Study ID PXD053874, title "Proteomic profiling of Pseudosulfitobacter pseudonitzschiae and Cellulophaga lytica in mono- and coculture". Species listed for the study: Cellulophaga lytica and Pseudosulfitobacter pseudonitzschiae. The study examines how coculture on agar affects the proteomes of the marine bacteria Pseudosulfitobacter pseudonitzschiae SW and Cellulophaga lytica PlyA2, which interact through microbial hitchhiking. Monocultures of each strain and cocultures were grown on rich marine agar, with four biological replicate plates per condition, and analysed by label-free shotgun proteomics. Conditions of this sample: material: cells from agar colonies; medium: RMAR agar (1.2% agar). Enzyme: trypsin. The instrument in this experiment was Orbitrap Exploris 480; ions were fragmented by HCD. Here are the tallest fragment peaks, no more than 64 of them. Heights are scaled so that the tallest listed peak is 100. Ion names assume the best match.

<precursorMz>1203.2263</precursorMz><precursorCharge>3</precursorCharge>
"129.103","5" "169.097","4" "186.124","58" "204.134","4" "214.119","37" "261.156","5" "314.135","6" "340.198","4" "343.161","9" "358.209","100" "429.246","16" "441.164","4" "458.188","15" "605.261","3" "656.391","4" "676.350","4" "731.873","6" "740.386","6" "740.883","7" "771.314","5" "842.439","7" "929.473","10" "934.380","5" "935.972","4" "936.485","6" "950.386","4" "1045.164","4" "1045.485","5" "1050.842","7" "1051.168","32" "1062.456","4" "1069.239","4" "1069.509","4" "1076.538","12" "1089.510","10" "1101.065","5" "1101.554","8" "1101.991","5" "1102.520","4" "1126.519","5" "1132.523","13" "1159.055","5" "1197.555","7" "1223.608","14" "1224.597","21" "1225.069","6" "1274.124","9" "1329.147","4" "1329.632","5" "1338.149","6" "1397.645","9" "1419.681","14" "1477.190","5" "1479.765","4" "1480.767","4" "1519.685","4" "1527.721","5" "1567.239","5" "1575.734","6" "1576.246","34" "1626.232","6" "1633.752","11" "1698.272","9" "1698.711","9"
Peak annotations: y2 +GK = 204.134, y3 +G = 261.156, y4 +P = 358.209, y5 +A = 429.246, y9 = 842.439, y10 +S = 929.473, y11 +F = 1076.538, y12 +F = 1223.608, y13²⁺ +K = 676.350, y14 +Q = 1479.765, y14²⁺ = 740.386, y17²⁺ +YLD = 935.972, y28²⁺ = 1575.734, b2 +NV = 214.119, b3 +E = 343.161, b4 +D = 458.188, b7 +PTD = 771.314, b8 +Y = 934.380, y1-H2O = 129.103, y4-H2O = 340.198, y14-NH3²⁺ = 731.873, y24-NH3²⁺ = 1329.147, y28-NH3²⁺ = 1567.239, b4-NH3 = 441.164, a2 = 186.124, prec-NH3³⁺ = 1197.555, internal AP = 169.097, internal DPT = 314.135, internal PTDYQ = 605.261, y14²⁺ isotope = 740.883, y14 isotope = 1480.767
Proposed peptide: NVEDPTDYQVMDKSDYLDQKFFSGENLAPGGK (confident)
Formula: C158H235N39O56S
Theoretical neutral mass: 3606.6461 Da
Matched intensity: 57%
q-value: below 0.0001
Protein match: Gliding motility-associated protein GldM (Celly_0757, F0RCB2)
Taxon: Cellulophaga lytica
Precursor neutral mass: 3606.657 Da